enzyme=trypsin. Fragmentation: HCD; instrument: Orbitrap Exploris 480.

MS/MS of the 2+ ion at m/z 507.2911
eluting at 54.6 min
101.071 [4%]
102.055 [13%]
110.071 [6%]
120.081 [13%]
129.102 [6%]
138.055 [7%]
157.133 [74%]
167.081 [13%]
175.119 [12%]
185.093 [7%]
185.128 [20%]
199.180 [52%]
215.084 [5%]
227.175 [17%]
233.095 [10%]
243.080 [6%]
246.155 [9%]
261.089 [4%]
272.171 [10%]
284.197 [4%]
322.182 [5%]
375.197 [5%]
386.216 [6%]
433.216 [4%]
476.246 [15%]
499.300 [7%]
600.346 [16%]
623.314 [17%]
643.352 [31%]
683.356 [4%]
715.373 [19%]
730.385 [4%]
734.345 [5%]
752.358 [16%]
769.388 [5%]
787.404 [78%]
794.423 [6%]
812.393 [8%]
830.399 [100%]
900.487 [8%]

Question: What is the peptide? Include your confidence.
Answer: IIGSPISGNR
Estimated confidence: very strong
Next best: none

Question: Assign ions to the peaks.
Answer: y1 +R (175.119), y4 +SGN (433.216), y6 +PI (643.352), y6²⁺ (322.182), y7 +S (730.385), y8 +G (787.404), y9 +I (900.487), b2 +II (227.175), b3 +G (284.197), y8-H2O (769.388), a2 (199.180)
Probably mixed in: AIDDTLNPR, charge 2, m/z 507.76; its peaks: b2 (185.128), y2 (272.171), y3 (386.216), y4 (499.300), y5 (600.346), y6 (715.373), y7 (830.399)